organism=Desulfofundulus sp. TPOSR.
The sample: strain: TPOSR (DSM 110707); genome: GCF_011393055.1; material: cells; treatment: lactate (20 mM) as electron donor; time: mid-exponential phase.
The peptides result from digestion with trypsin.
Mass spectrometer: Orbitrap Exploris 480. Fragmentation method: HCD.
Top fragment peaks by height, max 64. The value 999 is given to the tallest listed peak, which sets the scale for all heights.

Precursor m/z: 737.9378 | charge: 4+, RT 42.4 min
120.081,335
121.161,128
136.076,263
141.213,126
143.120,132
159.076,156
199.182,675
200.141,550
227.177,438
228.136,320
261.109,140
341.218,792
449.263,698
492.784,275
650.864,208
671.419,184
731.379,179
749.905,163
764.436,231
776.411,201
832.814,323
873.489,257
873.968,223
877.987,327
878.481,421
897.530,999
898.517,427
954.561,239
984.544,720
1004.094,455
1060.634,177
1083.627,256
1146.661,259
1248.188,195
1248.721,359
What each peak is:
y6: 671.419
y8: 897.530
y8^2: 449.263
y9: 984.544
y9^2: 492.784
y10: 1083.627
y18^2: 954.561
y19^2: 1004.094
y20^2: 1060.634
y22^3: 764.436
y24^2: 1248.188
b2: 227.177
b3: 341.218
y3-NH3^2: 200.141
a2: 199.182
int SA: 159.076
int IN: 228.136
immonium F: 120.081
Top candidate: LINIGFGNIVSANRIVAIVSPESAPIKR, fairly confident, 90%
PTMs: none; Chemical formula: C133H226N38O37; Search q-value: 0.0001; Stretches of unproven order: G5-F6, G7-N8, S11-I18, P21-E22, S23-R28